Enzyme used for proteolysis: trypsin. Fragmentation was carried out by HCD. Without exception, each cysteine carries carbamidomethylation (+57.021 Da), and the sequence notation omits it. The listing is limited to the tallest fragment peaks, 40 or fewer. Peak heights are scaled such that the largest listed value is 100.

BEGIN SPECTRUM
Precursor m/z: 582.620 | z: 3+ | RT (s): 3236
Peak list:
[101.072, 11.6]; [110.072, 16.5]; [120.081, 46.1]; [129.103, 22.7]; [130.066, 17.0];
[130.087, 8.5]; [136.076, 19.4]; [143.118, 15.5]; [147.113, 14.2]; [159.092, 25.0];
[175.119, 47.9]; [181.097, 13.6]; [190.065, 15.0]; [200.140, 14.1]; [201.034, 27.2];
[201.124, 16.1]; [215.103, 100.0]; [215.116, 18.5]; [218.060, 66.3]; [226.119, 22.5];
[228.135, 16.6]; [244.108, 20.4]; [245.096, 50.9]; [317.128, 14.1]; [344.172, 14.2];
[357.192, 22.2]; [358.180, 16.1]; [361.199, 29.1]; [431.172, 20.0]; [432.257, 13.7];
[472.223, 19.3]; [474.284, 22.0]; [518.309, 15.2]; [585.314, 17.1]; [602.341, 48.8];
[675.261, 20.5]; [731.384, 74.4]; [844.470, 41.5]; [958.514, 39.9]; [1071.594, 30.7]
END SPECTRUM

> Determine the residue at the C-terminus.
R, arginine.

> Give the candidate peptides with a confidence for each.
GCVNPM[+15.9949]INIEQLWR
Estimated probability: 99%

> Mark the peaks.
101.072 -> imm Q | 159.092 -> imm W | 175.119 -> y(1) | 190.065 -> a(2) | 200.140 -> int. IN-CO | 218.060 -> b(2) | 228.135 -> int. IN | 245.096 -> int. PM[+15.9949] | 317.128 -> b(3) | 344.172 -> y(2)-NH3 | 357.192 -> y(5)-H2O++ | 358.180 -> int. PM[+15.9949]I | 361.199 -> y(2) | 431.172 -> b(4) | 472.223 -> int. NPM[+15.9949]I | 474.284 -> y(3) | 585.314 -> y(4)-NH3 | 602.341 -> y(4) | 675.261 -> b(6) | 731.384 -> y(5) | 844.470 -> y(6) | 958.514 -> y(7) | 1071.594 -> y(8)